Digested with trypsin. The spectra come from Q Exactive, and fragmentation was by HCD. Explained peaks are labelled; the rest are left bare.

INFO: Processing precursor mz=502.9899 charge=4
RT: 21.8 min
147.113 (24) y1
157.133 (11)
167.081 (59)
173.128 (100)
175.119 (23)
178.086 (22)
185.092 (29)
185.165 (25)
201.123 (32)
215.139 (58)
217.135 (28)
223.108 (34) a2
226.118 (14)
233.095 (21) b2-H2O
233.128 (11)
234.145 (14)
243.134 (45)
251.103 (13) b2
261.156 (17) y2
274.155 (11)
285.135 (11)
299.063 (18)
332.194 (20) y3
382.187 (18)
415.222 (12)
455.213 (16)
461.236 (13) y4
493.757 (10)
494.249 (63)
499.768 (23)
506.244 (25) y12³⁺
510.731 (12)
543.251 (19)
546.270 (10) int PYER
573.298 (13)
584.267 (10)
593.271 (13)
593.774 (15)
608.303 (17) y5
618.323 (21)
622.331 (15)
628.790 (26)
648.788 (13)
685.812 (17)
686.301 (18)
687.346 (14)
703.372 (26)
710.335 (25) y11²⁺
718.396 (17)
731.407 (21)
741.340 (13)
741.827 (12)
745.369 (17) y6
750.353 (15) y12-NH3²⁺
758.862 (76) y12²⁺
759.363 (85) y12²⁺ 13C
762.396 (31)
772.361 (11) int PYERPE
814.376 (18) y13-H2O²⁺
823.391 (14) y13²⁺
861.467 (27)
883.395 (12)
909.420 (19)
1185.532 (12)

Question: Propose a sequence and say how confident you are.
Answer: YSIEPYERPEHFEANK
Conf.: 99%

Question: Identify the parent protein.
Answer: CD109 antigen (Tep2, Q9NFV7), residues 330 to 345 (other genes whose proteins hold it: 1).

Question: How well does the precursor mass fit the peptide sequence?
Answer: Compared with the calculated m/z (502.9904), the error amounts to -1.1 ppm.